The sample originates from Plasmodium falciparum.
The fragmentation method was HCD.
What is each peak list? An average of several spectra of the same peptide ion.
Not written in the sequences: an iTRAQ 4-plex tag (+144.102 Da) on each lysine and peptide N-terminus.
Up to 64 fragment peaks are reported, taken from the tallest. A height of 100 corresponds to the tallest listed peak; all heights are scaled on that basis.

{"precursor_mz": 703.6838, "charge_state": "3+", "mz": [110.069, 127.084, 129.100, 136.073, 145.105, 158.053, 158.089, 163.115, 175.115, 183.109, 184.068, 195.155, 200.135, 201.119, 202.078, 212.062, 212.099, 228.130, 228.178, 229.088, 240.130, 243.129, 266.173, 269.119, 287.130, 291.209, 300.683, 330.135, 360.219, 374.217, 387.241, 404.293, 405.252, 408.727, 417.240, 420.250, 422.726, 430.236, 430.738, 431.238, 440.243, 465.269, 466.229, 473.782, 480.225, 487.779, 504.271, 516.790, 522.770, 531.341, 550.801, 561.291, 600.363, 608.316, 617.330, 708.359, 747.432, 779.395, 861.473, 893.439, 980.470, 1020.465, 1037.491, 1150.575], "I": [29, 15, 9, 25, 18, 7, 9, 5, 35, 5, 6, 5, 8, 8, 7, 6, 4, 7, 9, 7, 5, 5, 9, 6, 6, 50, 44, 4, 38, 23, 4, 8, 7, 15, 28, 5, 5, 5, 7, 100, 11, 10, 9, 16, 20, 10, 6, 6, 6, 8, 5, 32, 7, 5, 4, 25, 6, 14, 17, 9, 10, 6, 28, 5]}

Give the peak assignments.
175.115 y1 +R
417.240 y3 +LE
504.271 y4 +S
561.291 y5 +G
708.359 y6 +F
779.395 y7 +A
893.439 y8 +N
980.470 y9 +S
1037.491 y10 +G
1150.575 y11 +I
531.341 b2 +KN
266.173 b2(2+)
480.225 b5(2+) +S[Phospho]FN
158.089 y1-NH3
287.130 y2-NH3
1020.465 y10-NH3
600.363 b3-H3PO4
300.683 b3-H3PO4(2+)
747.432 b4-H3PO4
374.217 b4-H3PO4(2+)
861.473 b5-H3PO4
431.238 b5-H3PO4(2+)
487.779 b6-H3PO4(2+)
183.109 int SL-H2O
184.068 int SN-H2O
200.135 int NI-CO
201.119 int SL
202.078 int SN
228.130 int NI
243.129 int LE
330.135 int GSNA
145.105 whole tag

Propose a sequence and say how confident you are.
KNS[Phospho]FNIGSNAFGSLER 99%

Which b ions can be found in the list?
b2 and b5.

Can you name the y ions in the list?
y1, y3, y4, y5, y6, y7, y8, y9, y10 and y11.